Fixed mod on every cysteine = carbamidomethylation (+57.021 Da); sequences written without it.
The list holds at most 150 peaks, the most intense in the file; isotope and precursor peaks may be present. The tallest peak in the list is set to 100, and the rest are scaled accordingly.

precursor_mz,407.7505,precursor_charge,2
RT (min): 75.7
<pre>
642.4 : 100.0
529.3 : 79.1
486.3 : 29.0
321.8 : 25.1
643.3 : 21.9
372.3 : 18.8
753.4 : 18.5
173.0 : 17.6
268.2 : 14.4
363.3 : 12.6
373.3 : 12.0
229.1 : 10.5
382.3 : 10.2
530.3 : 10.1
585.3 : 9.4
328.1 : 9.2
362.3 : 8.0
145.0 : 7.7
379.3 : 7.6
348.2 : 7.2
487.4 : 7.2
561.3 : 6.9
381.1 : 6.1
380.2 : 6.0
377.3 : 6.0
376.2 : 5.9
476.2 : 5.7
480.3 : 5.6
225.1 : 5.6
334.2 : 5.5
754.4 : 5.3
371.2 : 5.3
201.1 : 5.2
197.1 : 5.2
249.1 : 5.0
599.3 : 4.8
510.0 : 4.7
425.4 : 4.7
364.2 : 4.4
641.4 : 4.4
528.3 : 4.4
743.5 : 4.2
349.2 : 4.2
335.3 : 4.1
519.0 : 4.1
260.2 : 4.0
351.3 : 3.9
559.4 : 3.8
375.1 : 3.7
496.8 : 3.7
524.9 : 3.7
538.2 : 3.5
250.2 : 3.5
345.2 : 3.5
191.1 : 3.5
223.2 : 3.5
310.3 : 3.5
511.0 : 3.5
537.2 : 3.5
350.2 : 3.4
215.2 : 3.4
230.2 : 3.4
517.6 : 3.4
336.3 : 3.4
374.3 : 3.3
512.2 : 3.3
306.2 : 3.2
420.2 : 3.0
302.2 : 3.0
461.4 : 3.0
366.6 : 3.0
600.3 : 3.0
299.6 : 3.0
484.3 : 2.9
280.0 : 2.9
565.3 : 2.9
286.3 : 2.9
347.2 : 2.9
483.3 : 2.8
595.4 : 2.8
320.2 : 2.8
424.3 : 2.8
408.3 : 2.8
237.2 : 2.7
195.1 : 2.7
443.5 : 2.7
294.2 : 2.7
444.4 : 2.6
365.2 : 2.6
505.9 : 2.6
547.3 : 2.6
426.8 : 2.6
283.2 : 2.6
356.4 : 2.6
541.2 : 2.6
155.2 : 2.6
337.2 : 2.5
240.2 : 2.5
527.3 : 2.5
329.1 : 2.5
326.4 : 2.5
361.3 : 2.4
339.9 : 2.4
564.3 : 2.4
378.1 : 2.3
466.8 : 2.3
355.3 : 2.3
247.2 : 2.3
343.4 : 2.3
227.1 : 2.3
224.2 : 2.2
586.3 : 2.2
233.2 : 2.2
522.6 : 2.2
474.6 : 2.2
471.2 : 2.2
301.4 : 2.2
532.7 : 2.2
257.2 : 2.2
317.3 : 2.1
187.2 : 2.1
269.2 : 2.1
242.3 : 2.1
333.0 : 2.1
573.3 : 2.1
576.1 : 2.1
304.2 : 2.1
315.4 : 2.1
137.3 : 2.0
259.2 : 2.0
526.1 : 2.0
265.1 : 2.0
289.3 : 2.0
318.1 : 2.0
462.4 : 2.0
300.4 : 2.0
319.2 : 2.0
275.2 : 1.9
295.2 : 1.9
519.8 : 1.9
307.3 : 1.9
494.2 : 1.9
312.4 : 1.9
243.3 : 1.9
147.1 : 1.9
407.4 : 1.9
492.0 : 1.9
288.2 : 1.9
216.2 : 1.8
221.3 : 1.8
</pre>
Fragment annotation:
382.3,y3 +NLK[Label:13C(6)15N(2)]
529.3,y4 +F
642.4,y5 +I
321.8,y5^2
743.5,y6 +T
372.3,y6^2
173.0,b2 +AT
547.3,b5 +IFN
363.3,y6-H2O^2
145.0,a2
268.2,y2 or b3-H2O
530.3,y4 M+1
Peptide call: ATIFNLK[Label:13C(6)15N(2)] [near certain]
Theoretical neutral mass: 813.4840 Da; Explained intensity: 36%; Bonds covered: 5 of 6; Protein match: Eukaryotic translation initiation factor 2A (EIF2A, Q9BY44); Protein positions: 299-305; Measured neutral mass: 813.486 Da; Order taken from the database: L6-K7

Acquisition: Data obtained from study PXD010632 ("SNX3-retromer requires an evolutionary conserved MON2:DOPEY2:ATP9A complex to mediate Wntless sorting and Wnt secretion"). Species of origin: Homo sapiens. Experimental condition: strain: RPE-1; material: cell lysate; extract: GFP nanotrap immunoprecipitation; silac channels: GFP (light), GFP-SNX3 (medium), GFP-SNX12 (heavy). Proteins were subjected to digestion with trypsin. The fragmentation method was CID, and the measurements were made on LTQ Orbitrap Velos. Fragments were measured at unit resolution, so match them within 0.5 m/z.